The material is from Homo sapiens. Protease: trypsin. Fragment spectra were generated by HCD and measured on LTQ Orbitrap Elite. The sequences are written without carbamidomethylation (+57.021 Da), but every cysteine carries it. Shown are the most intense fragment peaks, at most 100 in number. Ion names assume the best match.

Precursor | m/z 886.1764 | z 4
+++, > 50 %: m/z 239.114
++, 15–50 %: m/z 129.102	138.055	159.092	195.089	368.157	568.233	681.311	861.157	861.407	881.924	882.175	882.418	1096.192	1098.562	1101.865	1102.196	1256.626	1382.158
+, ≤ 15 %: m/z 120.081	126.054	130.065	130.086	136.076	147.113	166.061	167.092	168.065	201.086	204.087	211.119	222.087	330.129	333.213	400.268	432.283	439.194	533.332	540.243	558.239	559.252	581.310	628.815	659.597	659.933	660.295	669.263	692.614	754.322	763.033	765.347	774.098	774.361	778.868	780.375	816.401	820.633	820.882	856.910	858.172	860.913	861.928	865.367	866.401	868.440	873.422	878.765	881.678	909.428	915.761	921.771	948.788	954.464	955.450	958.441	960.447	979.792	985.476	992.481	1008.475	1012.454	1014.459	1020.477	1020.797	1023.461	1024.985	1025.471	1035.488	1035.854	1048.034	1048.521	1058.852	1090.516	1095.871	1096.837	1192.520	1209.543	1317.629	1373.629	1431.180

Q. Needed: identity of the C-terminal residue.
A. Lysine, i.e. K.

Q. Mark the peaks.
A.
ion	m/z
y1	147.113
y3	333.213
y4	432.283
y5	533.332
y12	1256.626
y12++	628.815
y18++	1048.034
y19++	1098.562
y21+++	816.401
y25++	1431.180
y25+++	954.464
y28+++	1058.852
y29+++	1101.865
y30++++	860.913
b2	239.114
b3	368.157
b4	439.194
b5	568.233
b6	681.311
b7	780.375
b8	909.428
b11	1209.543
b17++	1020.477
y1-H2O	129.102
y1-NH3	130.086
b11-NH3	1192.520
a2	211.119
a5	540.243
p-H2O++++	881.678
p-NH3++++	881.924
int(EAE)	330.129
immonium F	120.081
immonium Y	136.076
y30++++ M+1	861.157
y30++++ M+2	861.407
p-NH3++++ M+1	882.175
y29+++ M+1	1102.196

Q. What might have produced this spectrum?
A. THEAEIVEGENHTYCIRFVPAEMGTHTVSVK
Estimated confidence: 99%
Alternative assignments: none found